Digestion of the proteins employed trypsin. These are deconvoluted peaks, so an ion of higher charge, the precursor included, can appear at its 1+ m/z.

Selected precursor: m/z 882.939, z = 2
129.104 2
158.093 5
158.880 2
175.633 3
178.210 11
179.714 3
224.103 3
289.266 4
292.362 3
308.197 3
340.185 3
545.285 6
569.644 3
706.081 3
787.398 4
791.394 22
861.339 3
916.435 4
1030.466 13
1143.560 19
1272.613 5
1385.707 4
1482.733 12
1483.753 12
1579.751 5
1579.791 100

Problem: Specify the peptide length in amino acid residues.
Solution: 15 residues long.

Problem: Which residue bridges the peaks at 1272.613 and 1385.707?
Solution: The match is leucine or isoleucine (L/I): gap 113.094, residue mass 113.084.

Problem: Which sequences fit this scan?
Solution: {"NAPPLELNEQNPLC[Carbamidomethyl]R": "very high"}

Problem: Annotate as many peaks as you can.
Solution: [(545.285, "y4"), (787.398, "y6"), (916.435, "y7"), (1030.466, "y8"), (1143.560, "y9"), (1272.613, "y10"), (1385.707, "y11"), (1482.733, "y12"), (1579.791, "y13"), (158.093, "a2"), (308.197, "PPL internal"), (340.185, "PLE internal")]